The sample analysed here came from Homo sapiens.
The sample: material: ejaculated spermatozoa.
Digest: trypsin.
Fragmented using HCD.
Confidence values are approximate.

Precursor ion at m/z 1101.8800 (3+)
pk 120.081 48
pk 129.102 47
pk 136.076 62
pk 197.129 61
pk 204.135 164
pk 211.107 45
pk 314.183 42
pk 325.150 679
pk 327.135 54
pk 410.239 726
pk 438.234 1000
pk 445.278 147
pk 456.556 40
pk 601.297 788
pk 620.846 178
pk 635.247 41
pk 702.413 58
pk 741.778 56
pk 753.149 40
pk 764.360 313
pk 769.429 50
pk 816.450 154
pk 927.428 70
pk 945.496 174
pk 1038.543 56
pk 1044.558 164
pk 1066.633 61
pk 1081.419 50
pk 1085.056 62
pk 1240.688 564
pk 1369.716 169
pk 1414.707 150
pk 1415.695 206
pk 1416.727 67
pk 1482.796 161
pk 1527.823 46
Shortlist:
1. QVNIYYYLEDDSMSVIEPVVENSGILQGK selected as M+1 0.75
2. Q[Deamidated]VNIYYYLEDDSMSVIEPVVENSGILQGK 0.15
Ion assignments (top candidate):
pk 120.081 48 ?
pk 129.102 47 y1-H2O
pk 136.076 62 Imm-Y
pk 197.129 61 PV internal
pk 204.135 164 y2
pk 211.107 45 b2-NH3
pk 314.183 42 a3
pk 325.150 679 b3-NH3
pk 327.135 54 YY internal
pk 410.239 726 ?
pk 438.234 1000 b4-NH3
pk 445.278 147 y4
pk 456.556 40 ?
pk 601.297 788 b5-NH3
pk 620.846 178 y12 2+
pk 635.247 41 ?
pk 702.413 58 y7
pk 741.778 56 ?
pk 753.149 40 ?
pk 764.360 313 b6-NH3
pk 769.429 50 ?
pk 816.450 154 y8
pk 927.428 70 b7-NH3
pk 945.496 174 y9
pk 1038.543 56 ?
pk 1044.558 164 y10
pk 1066.633 61 ?
pk 1081.419 50 ?
pk 1085.056 62 ?
pk 1240.688 564 y12
pk 1369.716 169 y13
pk 1414.707 150 ?
pk 1415.695 206 y25-H2O 2+
pk 1416.727 67 ?
pk 1482.796 161 y14
pk 1527.823 46 ?